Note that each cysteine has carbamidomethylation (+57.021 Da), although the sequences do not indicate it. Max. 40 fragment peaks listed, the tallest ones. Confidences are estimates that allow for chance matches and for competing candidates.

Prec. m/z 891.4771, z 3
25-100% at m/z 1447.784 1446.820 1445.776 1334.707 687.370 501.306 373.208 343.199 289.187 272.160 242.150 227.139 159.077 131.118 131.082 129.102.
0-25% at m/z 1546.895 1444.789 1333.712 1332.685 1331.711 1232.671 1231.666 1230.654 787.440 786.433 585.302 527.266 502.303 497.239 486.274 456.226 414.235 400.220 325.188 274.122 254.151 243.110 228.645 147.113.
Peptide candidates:
  SALQNAASIAAMVLTTETIVADKPEK (confidence 90%)
Theoretical neutral mass: 2671.4102 Da; Precursor mass error: -0.3 ppm; Matched intensity: 68%; Backbone bonds with an ion: 12 of 25; Observed mass: 2671.409 Da; Stretches of unproven order: S1-A2, N5-A6, A7-V13, T16-I19, A21-D22, P24-E25
Assignments: 129.10 is y_1-H2O, 131.08 is a_2, 147.11 is y_1, 159.08 is b_2, 242.15 is y_4-H2O²⁺, 243.11 is int(QN), 254.15 is b_3-H2O, 272.16 is b_3, 274.12 is int(AAM), 343.20 is int(AASI), 373.21 is y_3, 400.22 is b_4, 414.24 is int(VADK), 497.24 is b_5-NH3, 501.31 is y_4, 585.30 is b_6, 687.37 is y_6, 786.43 is y_7, 1230.65 is y_11, 1231.67 is y_11+i, 1232.67 is y_11+2i, 1331.71 is y_12, 1444.79 is y_13

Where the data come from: Proteins were proteolysed with trypsin. Instrument: Q Exactive HF (fragmentation by HCD).